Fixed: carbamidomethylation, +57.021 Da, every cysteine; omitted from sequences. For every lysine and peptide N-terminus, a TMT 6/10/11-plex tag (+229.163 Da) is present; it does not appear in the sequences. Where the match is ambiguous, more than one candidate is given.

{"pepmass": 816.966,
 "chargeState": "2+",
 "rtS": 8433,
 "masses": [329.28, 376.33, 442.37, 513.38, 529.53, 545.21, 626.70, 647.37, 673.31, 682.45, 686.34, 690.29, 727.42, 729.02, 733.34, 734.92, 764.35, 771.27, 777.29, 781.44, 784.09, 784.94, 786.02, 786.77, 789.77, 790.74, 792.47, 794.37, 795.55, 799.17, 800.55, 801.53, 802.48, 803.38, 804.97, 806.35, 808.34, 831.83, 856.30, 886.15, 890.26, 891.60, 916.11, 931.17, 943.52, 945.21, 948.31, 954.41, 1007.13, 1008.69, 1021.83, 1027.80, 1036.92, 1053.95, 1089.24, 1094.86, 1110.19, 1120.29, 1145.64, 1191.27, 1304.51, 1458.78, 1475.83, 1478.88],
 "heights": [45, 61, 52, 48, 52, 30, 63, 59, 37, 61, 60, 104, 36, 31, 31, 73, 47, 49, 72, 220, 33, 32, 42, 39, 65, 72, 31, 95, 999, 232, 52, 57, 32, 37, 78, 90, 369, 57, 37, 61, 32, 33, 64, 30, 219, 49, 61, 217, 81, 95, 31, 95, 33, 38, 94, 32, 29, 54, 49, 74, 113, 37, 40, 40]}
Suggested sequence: VLALTETCLVER (very strong, 99%)
Modified residues: only the fixed ones | Molecular formula: C68[13C]4H126N17[15N]O22S | Theoretical neutral mass: 1631.9119 Da | Share of listed intensity explained: 11% | Taxon: Homo sapiens | Neutral mass: 1631.917 Da | Residues the ladder does not order: T7-E11
Annotation: y(6) (777.29) | y(8) (1007.13) | y(9) (1120.29) | y(11) (1304.51) | b(1) (329.28) | b(2) (442.37) | b(3) (513.38) | b(5) (727.42) | b(6) (856.30) | b(11) (1458.78)

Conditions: The material is from Homo sapiens. Proteins were subjected to digestion with trypsin. Instrument: Orbitrap Fusion (fragmentation by CID). Expect fragment mass errors of up to 0.5 m/z.